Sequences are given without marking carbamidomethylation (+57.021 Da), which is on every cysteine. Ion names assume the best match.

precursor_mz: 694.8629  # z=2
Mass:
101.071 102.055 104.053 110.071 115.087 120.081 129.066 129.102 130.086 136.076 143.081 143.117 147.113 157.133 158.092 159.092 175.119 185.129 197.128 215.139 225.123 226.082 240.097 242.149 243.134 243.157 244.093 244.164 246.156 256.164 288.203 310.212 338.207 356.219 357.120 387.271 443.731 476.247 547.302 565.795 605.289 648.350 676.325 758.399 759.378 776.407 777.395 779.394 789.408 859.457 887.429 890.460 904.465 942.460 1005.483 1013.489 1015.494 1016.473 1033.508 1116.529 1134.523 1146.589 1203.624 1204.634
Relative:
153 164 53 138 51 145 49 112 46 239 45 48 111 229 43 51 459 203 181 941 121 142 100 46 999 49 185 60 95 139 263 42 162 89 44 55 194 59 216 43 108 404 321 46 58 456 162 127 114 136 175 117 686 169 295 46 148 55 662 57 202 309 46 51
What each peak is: 175.119 y1, 288.203 y2, 387.271 y3, 547.302 y4, 648.350 y5, 776.407 y6, 904.465 y7, 1033.508 y8, 1146.589 y9, 243.134 b2, 356.219 b3, 158.092 y1-NH3, 758.399 y6-H2O, 759.378 y6-NH3, 443.731 y7-H2O 2+, 1015.494 y8-H2O, 1016.473 y8-NH3, 225.123 b2-H2O, 338.207 b3-H2O, 102.055 a1, 215.139 a2, 101.071 imm(Q)
Best candidate: ELLEQQTCVLR (high)
Elemental formula: C58H101N17O20S | Theoretical neutral mass: 1387.7129 Da | Explained intensity: 58% | Bonds covered: 9 of 10 | Protein: Envoplakin (EVPL, Q92817) | Residues: 681-691 | Taxon: Homo sapiens | Measured neutral mass: 1387.711 Da
Probably mixed in: AALEDTLAETEAR, 2+, precursor 695.34. Ions: 143.081 b2, 246.156 y2, 256.164 b3, 476.247 y4, 605.289 y5, 676.325 y6, 789.408 y7, 890.460 y8, 1005.483 y9, 1134.523 y10

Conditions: The sample derives from Homo sapiens. Label-free proteomic comparison of the two craniopharyngioma subtypes, adamantinomatous (ACP) and papillary (PCP), using frozen tumor tissue. Six ACP and six PCP tumors were each analysed by single-run LC-MS/MS to find subtype-associated protein changes. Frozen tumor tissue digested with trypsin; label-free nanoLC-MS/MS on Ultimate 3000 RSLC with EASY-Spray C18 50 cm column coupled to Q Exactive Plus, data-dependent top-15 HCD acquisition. Sample details: material: tumor tissue; clinical group: papillary craniopharyngioma. Proteins were digested with trypsin. Spectra from Q Exactive Plus, fragmentation method HCD.